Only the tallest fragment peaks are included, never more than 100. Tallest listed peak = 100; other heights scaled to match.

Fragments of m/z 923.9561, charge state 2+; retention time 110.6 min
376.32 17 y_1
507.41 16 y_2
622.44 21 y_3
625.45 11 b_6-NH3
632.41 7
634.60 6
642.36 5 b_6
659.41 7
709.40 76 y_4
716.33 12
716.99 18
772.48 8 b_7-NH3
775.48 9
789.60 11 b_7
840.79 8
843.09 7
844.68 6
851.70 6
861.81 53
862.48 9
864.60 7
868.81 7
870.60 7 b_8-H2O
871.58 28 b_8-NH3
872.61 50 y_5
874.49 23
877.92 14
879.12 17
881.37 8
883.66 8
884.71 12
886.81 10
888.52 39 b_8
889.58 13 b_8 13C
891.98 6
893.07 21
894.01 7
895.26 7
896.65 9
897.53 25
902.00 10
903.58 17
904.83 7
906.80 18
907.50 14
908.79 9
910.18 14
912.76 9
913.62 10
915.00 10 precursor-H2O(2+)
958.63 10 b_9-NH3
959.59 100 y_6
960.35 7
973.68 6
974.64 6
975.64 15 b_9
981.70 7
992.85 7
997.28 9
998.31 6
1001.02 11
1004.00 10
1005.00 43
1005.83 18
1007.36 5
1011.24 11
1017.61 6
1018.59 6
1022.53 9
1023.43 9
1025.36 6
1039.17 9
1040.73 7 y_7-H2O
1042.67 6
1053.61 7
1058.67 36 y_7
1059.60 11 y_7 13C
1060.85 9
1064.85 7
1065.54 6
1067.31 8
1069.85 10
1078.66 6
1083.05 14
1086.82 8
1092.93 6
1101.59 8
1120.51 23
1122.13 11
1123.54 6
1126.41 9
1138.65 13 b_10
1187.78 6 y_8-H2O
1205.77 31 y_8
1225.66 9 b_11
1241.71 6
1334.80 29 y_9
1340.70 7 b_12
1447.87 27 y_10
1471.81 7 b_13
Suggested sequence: NEGVIEFVSYSDMK[TMT6plex]
P(correct): 99%
PTMs: a TMT 6/10/11-plex tag on K14
Error: -2.4 ppm
Intensity explained: 44%
Cleavages seen: 10 of 13
Residues whose order the peaks leave open: N1-V4

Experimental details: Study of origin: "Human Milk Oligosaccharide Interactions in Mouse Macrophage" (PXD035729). The analysed material came from Mus musculus. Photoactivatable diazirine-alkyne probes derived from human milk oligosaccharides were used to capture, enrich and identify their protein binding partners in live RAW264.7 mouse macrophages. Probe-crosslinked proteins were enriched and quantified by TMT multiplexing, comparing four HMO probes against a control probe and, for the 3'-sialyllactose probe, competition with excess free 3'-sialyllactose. Recorded for this sample: strain: RAW 264.7; material: macrophage cells; extract: streptavidin enrichment of probe-crosslinked proteins. Digested with trypsin. Ions fragmented via CID. Fragment tolerance: 0.5 m/z.